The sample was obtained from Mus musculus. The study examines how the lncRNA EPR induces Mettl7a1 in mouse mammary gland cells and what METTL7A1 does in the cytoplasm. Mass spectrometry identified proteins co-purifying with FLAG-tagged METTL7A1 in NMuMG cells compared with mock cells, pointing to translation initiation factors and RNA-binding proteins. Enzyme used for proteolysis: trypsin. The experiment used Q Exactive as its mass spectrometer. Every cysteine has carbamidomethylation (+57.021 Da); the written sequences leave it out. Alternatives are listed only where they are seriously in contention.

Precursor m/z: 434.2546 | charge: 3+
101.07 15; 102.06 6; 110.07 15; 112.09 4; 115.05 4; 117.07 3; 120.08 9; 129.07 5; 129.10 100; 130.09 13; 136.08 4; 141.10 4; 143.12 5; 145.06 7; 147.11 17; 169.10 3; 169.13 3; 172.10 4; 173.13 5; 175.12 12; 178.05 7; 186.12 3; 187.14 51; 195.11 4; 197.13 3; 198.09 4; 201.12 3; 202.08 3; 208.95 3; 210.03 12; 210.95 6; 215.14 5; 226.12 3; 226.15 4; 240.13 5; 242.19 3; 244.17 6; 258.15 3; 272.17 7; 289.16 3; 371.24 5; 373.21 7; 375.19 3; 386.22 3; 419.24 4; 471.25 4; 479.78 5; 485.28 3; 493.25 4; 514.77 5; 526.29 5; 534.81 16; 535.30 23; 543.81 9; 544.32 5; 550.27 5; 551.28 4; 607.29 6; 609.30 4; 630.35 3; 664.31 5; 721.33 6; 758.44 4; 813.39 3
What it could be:
  TIQSLKEKPEK - almost certain, 99%
Formula: C57H101N15O19 | Precursor mass error: +1.7 ppm | Intensity explained: 54% | Protein match: OTU domain-containing protein 4 (Otud4, B2RRE7) | Location: 978-988 | Residues the ladder does not order: T1-I2, S4-L5, E7-K8, P9-E10
Matched peaks: {"imm Q": 101.07, "imm E": 102.06, "y1-18": 129.10, "y1-17": 130.09, "y1": 147.11, "a2": 187.14, "b2-18": 197.13, "b2": 215.14, "y2-18": 258.15, "y3": 373.21, "y8^2": 479.78, "y9-18^2": 534.81, "y9-17^2": 535.30, "y9^2": 543.81, "y5": 630.35, "y6": 758.44}